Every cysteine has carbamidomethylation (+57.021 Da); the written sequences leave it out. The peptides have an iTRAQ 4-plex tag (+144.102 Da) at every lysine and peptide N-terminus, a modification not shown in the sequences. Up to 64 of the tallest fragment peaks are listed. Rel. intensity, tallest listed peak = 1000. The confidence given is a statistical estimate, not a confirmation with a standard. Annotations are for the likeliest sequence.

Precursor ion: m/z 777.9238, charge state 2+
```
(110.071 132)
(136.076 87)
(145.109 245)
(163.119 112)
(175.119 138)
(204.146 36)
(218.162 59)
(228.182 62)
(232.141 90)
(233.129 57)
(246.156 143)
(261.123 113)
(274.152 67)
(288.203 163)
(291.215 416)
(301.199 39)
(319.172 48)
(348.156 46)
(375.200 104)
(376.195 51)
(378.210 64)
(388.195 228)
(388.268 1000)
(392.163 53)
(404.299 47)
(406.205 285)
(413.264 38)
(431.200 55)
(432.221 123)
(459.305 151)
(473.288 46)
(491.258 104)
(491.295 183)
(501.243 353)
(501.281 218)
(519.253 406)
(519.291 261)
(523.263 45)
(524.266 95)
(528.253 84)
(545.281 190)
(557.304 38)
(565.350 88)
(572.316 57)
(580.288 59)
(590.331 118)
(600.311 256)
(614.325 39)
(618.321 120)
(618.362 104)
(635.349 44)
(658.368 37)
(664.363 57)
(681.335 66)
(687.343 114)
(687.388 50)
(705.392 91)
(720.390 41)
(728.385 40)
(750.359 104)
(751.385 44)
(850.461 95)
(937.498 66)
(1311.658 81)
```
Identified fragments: 291.215 is y1 +K | 388.268 is y2 +P | 459.305 is y3 +A | 850.461 is y6 +PYM | 937.498 is y7 +S | 232.141 is b1 +S | 319.172 is b2 +S | 406.205 is b3 +S | 519.291 is b4 +L | 618.362 is b5 +V | 705.392 is b6 +S | 388.195 is b3-H2O | 501.281 is b4-H2O | 687.388 is b6-H2O | 204.146 is a1 | 378.210 is a3 | 491.295 is a4 | 233.129 is int PY-CO | 261.123 is int PY | 348.156 is int SPY | 392.163 is int PYM | 136.076 is imm. Y | 145.109 is whole tag
Leading candidate: SSSLVSPYMAPK, secure, 99%
Mods: only the fixed ones
Chemical formula: C64[13C]6H115N15[15N]2O20S
Precursor error: -2.3 ppm
Cleavages seen: 9 of 11
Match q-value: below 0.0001
Neutral mass: 1553.833 Da
Stretches of unproven order: P7-M9

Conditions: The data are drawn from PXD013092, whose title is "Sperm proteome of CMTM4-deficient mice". Species sampled: Mus musculus. Conditions of this sample: material: sperm; itraq mix: Cmtm4 knockout and wild type. The digesting enzyme was trypsin. Data were collected on Q Exactive.